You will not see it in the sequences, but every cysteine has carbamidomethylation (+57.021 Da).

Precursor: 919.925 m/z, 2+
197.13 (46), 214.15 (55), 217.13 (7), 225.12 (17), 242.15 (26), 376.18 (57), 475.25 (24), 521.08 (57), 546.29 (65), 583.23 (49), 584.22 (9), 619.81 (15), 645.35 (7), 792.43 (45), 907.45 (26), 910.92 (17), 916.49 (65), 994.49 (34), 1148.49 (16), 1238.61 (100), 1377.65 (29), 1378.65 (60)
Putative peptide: QLEDDPFSN[Deamidated]FVAVNDK [0.99]
Modifications: deamidation on N9 | Elemental formula: C81H119N19O30 | Cleavages seen: 9 of 15 | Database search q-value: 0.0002 | Protein: 30S ribosomal protein S1 (rpsA, Q88M03) | Protein positions: 453-468
Ions assigned: y11 (1238.61) | y5 (546.29) | y3 (376.18) | a2 (214.15) | b5-H2O (583.23) | y7 (792.43) | y9 (994.49) | b2 (242.15) | y8 (907.45) | y4 (475.25) | prec-H2O++ (910.92) | b2-NH3 (225.12) | y11++ (619.81) | b5-NH3 (584.22) | y6 (645.35)

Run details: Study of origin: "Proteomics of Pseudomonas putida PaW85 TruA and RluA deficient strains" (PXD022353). Sample: Pseudomonas putida KT2440. The sample: strain: PaW85 (KT2440 isogenic); material: whole cells; genotype: truA deletion; medium: M9 glucose + casamino acids; time: mid-log phase. Protease used: trypsin. Mass spectrometer: LTQ Orbitrap XL.